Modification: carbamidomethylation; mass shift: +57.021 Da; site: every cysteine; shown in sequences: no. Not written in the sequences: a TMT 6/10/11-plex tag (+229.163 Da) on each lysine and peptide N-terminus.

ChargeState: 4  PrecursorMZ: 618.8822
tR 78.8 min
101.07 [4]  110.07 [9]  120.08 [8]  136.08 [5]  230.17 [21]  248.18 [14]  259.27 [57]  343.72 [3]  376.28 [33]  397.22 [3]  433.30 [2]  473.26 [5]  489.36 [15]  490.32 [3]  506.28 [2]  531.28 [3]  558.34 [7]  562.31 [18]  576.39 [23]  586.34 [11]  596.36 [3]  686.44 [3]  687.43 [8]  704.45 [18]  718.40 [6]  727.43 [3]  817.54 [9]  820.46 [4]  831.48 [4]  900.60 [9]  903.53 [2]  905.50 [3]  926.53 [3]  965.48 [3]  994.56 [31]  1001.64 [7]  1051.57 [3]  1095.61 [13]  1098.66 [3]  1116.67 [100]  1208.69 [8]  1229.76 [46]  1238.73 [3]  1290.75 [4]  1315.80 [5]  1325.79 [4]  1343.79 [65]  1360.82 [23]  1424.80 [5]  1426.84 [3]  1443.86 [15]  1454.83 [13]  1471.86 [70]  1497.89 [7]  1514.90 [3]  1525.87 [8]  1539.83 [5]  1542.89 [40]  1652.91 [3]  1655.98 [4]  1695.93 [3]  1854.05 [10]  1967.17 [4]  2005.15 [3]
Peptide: KLAETDLNQALIQSIK (very high)
PTMs: only the fixed ones
Precursor mass error: +2.6 ppm
Matched intensity: 64%
Bonds covered: 12 of 15
Protein match: Bis(5'-nucleosyl)-tetraphosphatase, symmetrical (yqeK, P54456)
Order not fixed by the main ion series: K1-E4
Peak labels:
mz,ion
1116.67,b6+
1471.86,b9+
1343.79,b8+
1229.76,b7+
1542.89,b10+
376.28,y1+
576.39,y3+
230.17,tag ion
704.45,y4+
489.36,y2+
1443.86,a9+
1454.83,b9-NH3+
817.54,y5+
900.60,b4+
1525.87,b10-NH3+
687.43,y4-NH3+
1001.64,b5+
1315.80,a8+
1655.98,b11+
1325.79,b8-H2O+
101.07,Imm-Q
1514.90,a10+
1098.66,b6-H2O+
686.44,y4-H2O+
343.72,y4-H2O++
727.43,b9-H2O++

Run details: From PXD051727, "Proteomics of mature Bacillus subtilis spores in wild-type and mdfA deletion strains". Sample species: Bacillus subtilis PY79. Enzymatic digestion was performed using trypsin. Recorded on Orbitrap Fusion.